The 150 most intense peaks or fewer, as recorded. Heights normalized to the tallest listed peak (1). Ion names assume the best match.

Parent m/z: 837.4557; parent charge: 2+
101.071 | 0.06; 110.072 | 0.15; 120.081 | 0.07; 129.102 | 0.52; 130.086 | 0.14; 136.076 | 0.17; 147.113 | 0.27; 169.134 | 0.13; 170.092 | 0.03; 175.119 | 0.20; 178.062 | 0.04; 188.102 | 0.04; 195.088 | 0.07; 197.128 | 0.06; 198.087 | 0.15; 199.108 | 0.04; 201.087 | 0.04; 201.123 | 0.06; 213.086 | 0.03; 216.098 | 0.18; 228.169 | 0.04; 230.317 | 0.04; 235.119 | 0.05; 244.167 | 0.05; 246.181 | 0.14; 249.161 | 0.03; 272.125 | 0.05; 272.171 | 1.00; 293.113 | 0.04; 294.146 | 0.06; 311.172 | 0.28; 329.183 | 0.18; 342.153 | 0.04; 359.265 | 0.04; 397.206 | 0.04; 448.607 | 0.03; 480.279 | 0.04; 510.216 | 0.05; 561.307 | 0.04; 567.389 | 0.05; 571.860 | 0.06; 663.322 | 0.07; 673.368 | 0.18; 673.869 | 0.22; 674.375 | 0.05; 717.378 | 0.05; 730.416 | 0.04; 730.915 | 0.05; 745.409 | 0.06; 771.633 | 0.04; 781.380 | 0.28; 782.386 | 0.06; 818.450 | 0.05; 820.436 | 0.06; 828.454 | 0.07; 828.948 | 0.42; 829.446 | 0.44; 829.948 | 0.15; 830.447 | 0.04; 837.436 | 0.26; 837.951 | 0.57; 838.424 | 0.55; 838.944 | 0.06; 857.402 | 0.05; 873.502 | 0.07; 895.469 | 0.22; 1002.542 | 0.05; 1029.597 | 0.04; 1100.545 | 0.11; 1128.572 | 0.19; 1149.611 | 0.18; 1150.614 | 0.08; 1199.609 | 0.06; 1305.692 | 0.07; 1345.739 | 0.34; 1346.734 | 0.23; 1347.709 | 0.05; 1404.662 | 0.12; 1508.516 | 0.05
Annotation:
mz,ion
147.113,y1
246.181,y2
359.265,y3
745.409,y6
873.502,y7
1002.542,y8
1149.611,y9
1345.739,y11
673.368,y11++
216.098,b2
329.183,b3
129.102,y1-H2O
130.086,y1-NH3
228.169,y2-H2O
198.087,b2-H2O
311.172,b3-H2O
101.071,a1
188.102,a2
828.454,p-H2O++
828.948,p-NH3++
120.081,F immonium
673.869,y11++ iso1
674.375,y11++ iso2
829.446,p-NH3++ iso1
829.948,p-NH3++ iso2
830.447,p-NH3++ iso3
1150.614,y9 iso1
1346.734,y11 iso1
Possible sequences:
1. QSLPVFEKQEEIVK: 99%
Chemical formula: C76H124N18O24
Theoretical neutral mass: 1672.9036 Da
Protein match: 3'-5' RNA helicase YTHDC2 (YTHDC2, Q9H6S0)
Residues: 191-204
Protein's organism: Homo sapiens
Precursor neutral mass: 1672.897 Da
Residues the ladder does not order: Q1-S2, P4-V5, Q9-E11

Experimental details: Organism(s): Homo sapiens. Recorded for this sample: material: cell line; strain: PEO1. Digest: trypsin. Frag. method: HCD.